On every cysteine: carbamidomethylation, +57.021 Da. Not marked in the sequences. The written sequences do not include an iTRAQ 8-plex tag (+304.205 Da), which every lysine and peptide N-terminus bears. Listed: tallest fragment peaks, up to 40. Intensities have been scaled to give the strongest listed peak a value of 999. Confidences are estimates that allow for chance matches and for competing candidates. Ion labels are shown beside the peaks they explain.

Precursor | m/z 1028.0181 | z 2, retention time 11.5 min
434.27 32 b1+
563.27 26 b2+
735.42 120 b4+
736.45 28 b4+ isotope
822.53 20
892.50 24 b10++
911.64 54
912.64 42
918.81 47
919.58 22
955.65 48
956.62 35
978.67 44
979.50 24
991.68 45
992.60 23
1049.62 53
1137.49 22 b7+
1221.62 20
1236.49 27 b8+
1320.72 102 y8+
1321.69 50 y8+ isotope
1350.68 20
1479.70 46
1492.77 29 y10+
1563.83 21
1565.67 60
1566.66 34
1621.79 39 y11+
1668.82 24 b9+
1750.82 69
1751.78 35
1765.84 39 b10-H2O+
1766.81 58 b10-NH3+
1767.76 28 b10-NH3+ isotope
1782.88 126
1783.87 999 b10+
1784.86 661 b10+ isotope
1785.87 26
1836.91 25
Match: EEGDNCQVKDPR, secure, 99%
Monoisotopic mass: 2054.0312 Da; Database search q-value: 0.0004

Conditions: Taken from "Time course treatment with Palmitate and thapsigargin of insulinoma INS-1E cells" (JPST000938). The material is from Rattus rattus. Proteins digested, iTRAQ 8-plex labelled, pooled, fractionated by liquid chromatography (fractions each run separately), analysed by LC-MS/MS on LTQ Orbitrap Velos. Sample conditions: material: INS-1E insulinoma cells; strain: INS-1E. The peptides come from proteins digested with trypsin. The instrument was LTQ Orbitrap Velos, and the fragmentation method was CID. Low-resolution MS/MS; allow 0.5 m/z on fragment masses.